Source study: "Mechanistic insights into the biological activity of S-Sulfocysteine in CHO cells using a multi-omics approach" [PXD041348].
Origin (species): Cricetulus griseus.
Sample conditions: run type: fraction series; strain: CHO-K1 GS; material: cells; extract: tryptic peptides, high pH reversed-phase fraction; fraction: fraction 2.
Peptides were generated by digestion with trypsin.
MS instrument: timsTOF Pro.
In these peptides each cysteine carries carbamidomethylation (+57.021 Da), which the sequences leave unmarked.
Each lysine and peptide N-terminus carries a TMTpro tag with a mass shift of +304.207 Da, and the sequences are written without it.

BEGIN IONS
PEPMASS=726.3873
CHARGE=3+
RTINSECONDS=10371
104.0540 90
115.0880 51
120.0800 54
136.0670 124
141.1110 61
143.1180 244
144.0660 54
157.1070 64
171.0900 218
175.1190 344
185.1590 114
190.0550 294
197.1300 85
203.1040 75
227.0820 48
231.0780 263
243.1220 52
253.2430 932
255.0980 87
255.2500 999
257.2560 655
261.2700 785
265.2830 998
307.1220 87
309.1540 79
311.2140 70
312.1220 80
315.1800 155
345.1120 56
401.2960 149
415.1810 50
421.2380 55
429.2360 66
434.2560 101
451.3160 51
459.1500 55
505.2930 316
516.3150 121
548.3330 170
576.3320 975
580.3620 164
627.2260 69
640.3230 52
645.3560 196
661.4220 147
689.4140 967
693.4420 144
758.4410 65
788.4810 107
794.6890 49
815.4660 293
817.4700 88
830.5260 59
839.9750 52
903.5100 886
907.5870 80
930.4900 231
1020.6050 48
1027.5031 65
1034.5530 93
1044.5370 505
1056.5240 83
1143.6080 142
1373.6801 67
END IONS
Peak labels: 175.1190 = y1 | 516.3150 = y4 | 645.3560 = y5 | 758.4410 = y6 | 815.4660 = y7 | 930.4900 = y8 | 1044.5370 = y9 | 1143.6080 = y10 | 434.2560 = b1 | 505.2930 = b2 | 576.3320 = b3 | 689.4140 = b4 | 788.4810 = b5 | 903.5100 = b6 | 1034.5530 = b7 | 157.1070 = y1-H2O | 1027.5031 = y9-NH3 | 548.3330 = a3 | 661.4220 = a4 | 415.1810 = int. DGLE | 104.0540 = imm. M
Best candidate: EAALVDMVNDGLEDLIR, 0.99
Mods: only the fixed ones
Formula: C87[13C]7H158N22[15N]2O32S
Calculated monoisotopic mass: 2176.1370 Da
Measured neutral mass: 2176.140 Da
Stretches of unproven order: D14-I16